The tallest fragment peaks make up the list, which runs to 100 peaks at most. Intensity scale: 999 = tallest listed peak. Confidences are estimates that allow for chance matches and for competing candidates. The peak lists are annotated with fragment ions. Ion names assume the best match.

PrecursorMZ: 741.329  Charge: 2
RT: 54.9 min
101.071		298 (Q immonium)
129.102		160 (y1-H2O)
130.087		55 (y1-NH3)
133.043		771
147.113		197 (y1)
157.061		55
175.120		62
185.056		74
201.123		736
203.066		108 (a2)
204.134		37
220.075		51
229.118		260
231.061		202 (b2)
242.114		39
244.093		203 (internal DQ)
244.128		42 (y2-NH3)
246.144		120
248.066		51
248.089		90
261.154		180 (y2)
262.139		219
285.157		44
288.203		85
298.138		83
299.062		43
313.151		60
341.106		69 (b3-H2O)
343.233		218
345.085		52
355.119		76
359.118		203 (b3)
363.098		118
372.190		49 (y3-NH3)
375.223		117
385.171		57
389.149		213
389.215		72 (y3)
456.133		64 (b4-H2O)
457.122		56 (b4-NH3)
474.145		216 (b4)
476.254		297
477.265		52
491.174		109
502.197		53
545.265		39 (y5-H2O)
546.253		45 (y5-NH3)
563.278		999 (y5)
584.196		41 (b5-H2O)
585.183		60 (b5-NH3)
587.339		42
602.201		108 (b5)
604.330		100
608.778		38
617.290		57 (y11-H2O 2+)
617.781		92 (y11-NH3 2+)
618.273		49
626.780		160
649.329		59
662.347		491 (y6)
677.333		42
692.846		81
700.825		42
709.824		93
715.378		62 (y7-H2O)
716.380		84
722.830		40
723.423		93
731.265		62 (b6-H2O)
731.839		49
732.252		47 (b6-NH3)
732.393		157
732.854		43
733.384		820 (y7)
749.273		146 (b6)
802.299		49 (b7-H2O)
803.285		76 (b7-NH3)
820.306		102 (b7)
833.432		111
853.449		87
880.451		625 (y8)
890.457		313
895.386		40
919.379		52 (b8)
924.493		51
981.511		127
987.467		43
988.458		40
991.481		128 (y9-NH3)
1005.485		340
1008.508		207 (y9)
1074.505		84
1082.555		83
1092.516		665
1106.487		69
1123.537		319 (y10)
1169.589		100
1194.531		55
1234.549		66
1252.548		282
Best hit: DDQDQFAVSSQNK
Conf.: very high
Mods: none; Monoisotopic mass: 1480.6430 Da; Matched intensity: 46%; Cleavages seen: 10 of 12; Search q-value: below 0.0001; Order not fixed by the main ion series: none
Probable co-eluting peptide: DLC(cam)SDGTQQTLDK, charge 2, m/z 740.84; its peaks: b2 229.118, y2 262.139, y3 375.223, b3 389.149, y5 604.330, y6 732.393, y7 833.432, y8 890.457, y9 1005.485, y10 1092.516, y11 1252.548

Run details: The peptides come from proteins digested with trypsin. Peptides were fragmented with HCD and the spectra were recorded on Orbitrap Exploris 480.